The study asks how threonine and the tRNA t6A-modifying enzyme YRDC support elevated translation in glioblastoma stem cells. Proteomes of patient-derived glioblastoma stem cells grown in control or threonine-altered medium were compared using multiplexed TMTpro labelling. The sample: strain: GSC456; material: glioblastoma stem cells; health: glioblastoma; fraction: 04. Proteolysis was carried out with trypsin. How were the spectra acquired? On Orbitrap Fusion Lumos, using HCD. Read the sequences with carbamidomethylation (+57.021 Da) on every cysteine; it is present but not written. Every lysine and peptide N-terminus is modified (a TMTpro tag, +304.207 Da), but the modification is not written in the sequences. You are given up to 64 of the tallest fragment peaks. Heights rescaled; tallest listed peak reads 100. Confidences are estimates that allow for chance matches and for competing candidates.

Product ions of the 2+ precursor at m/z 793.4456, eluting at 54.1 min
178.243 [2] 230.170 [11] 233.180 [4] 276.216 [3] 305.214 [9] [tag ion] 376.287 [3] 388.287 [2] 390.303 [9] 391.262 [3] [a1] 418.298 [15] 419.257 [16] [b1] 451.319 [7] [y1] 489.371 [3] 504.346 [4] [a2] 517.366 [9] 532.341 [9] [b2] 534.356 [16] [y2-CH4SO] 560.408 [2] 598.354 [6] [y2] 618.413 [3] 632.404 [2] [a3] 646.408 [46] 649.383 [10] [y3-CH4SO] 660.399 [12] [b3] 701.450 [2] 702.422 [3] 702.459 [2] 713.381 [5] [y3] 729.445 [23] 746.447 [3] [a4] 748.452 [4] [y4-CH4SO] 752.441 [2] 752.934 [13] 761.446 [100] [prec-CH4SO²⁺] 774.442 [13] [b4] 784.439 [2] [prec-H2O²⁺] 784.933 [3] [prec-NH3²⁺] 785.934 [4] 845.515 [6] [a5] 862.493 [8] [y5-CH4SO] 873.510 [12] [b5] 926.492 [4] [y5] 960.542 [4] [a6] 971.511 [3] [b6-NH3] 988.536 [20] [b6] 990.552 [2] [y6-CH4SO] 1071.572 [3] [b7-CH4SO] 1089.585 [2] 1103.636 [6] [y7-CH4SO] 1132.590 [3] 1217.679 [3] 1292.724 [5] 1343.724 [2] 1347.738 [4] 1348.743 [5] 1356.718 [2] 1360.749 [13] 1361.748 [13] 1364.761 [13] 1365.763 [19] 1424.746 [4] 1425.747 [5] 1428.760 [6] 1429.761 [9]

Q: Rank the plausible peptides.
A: NLQNVDM(ox)K (99%)

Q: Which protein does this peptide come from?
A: CD44 antigen (CD44, P16070), residues 732 to 739.

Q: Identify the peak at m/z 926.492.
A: Ion: y5. m/z: 926.492. Corresponds to the last 5 residues (NVDMK), charge 1+.

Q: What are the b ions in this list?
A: b1, b2, b3, b4, b5 and b6.